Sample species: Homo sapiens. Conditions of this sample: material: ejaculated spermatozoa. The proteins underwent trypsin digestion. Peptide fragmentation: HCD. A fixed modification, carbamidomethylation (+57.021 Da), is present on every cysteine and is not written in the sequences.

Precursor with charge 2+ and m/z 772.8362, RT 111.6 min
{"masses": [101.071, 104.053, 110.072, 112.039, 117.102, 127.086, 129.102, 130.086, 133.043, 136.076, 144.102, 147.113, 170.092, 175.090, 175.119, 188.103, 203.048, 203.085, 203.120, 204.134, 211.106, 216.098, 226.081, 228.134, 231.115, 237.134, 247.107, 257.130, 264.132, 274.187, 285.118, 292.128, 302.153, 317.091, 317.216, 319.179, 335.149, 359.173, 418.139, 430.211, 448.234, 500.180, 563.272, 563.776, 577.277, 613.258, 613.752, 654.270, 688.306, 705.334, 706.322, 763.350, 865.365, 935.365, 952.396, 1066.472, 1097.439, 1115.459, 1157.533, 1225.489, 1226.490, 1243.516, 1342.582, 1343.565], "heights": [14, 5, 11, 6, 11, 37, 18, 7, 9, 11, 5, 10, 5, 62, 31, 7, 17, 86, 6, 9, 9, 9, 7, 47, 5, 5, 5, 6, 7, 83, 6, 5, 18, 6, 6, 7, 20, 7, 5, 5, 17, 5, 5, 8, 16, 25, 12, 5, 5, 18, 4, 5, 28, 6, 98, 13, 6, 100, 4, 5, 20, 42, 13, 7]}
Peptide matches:
1) AMVQYSCQELCR	confident
Modified residues: only the fixed ones
Chemical formula: C62H101N19O21S3
Calculated monoisotopic mass: 1543.6582 Da
Mass error: -0.2 ppm
Bond coverage: 10 of 11
Species: Homo sapiens
Neutral mass: 1543.658 Da
Order not fixed by the main ion series: A1-M2
Labelled peaks:
1115.459	y8
952.396	y7
203.085	b2
175.090	a2
228.134	VQ internal
1243.516	y9
175.119	y1
865.365	y6
613.258	y9-H2O²⁺
335.149	y2
1226.490	y9-NH3
705.334	y5
302.153	b3
448.234	y3
577.277	y4
101.071	Imm-Q
1342.582	y10
613.752	y9-NH3²⁺
136.076	Imm-Y
133.043	Imm-C(cam)
264.132	QY-CO internal
359.173	MVQ internal
935.365	y7-NH3
1097.439	b9
203.120	MV-CO internal
292.128	QY internal
430.211	b4
418.139	CQE internal
231.115	MV internal
688.306	y5-NH3
104.053	Imm-M